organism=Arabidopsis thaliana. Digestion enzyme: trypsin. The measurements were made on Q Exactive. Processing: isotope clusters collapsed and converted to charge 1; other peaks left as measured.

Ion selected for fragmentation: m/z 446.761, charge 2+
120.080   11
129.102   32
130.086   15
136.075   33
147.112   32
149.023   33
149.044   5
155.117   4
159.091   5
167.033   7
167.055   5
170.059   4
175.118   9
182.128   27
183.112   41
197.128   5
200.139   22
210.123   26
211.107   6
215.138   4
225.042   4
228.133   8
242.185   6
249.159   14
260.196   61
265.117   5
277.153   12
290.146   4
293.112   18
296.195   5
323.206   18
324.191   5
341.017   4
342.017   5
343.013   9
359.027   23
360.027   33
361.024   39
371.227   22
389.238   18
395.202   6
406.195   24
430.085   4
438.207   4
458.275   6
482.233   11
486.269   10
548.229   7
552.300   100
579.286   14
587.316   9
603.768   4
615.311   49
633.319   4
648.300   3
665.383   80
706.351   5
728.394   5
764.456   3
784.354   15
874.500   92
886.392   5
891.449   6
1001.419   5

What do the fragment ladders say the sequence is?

The precursor's neutral mass is 891.507 Da, given m/z 446.761 and charge 2+.

y ions in order from the C-terminus, measured from water plus a proton (19.018):
y1 147.112: +128.094 = K
y2 260.196: +113.084 = L/I
y3 389.238: +129.042 = E
y4 552.300: +163.062 = Y
y5 665.383: +113.083 = L/I
y6 764.456: +99.073 = V
Delta (MH+ - last y): 128.06 = Q

Series: b; read from: N-terminus; start: a proton (1.007):
b2 228.133: +227.126 = a gap, perhaps A + R, or L/I + N, or Q + V
b? 633.319: +405.186 = a gap (residues unknown)
Final b -> MH+ less water: 241.19 = a gap, perhaps K + L/I

The peptide in the match is QVIYELK, at 891.507 Da by calculation. The steps do not tell L from I, so the letters chosen there are not shown by the ladders.

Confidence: near certain
Peak assignments: 129.10 (y1-18); 130.09 (y1-17); 136.08 (immonium Y); 147.11 (y1); 200.14 (a2); 210.12 (b2-18); 211.11 (b2-17); 228.13 (b2); 242.19 (y2-18); 249.16 (int(IY-28)); 260.20 (y2); 265.12 (int(YE-28)); 277.15 (int(IY)); 293.11 (int(YE)); 323.21 (b3-18); 324.19 (b3-17); 371.23 (y3-18); 389.24 (y3); 406.20 (int(IYE)); 486.27 (b4-18); 552.30 (y4); 615.31 (b5-18); 633.32 (b5); 665.38 (y5); 728.39 (b6-18); 764.46 (y6)